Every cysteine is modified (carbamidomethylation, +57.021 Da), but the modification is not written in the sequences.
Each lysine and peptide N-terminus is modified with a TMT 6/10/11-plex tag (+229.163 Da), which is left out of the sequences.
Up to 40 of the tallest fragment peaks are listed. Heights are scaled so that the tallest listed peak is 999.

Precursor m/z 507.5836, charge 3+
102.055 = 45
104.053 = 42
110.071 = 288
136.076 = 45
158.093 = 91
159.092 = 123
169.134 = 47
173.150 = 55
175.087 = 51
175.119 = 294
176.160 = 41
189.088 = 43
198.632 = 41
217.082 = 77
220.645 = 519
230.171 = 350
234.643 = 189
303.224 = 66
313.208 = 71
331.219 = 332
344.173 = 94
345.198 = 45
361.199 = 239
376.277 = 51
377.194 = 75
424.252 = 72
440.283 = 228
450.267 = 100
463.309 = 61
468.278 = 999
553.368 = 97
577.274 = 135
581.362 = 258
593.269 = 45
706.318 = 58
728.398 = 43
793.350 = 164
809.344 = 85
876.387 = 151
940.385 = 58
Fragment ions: b2 (468.278), cleaved tag (230.171), b1 (331.219), y1 (175.119), imm H (110.071), b3 (581.362), y2 (361.199), a2 (440.283), b2²⁺ (234.643), y6 (793.350), y7-CH4SO (876.387), y4 (577.274), imm W (159.092), b2-H2O (450.267), a3 (553.368), y2-NH3 (344.173), y1-NH3 (158.093), int. SE (217.082), a1 (303.224), y5 (706.318), y7 (940.385), imm E (102.055), int. SE-CO (189.088), b4 (728.398), imm M (104.053)
Call: THLM[Oxidation]SESEWR (99%)
Formula: C62[13C]4H102N17[15N]O21S
Calculated monoisotopic mass: 1519.7292 Da
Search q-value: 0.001
Source protein: Cyclin-dependent kinases regulatory subunit 1 (CKS1B, P61024)
Position in protein: 35-44
Taxon: Homo sapiens
Precursor neutral mass: 1519.729 Da
Stretches of unproven order: S7-E8

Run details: Organism(s): Homo sapiens. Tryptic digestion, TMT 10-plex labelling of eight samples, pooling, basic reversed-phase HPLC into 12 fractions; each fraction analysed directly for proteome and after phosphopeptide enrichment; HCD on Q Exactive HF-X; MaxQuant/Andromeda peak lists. Experimental condition: strain: iPSC line with NKX2-1 GFP and SFTPC tdTomato reporters; material: iPSC-derived alveolar epithelial type 2 cells; genotype: doxycycline-inducible KRAS G12D in AAVS1; extract: whole proteome; tmt mix: doxycycline vs vehicle. The proteins had been digested by trypsin. MS/MS acquired on Q Exactive HF-X. Multiply charged fragments may be listed at their singly charged m/z, since the data were charge-deconvoluted.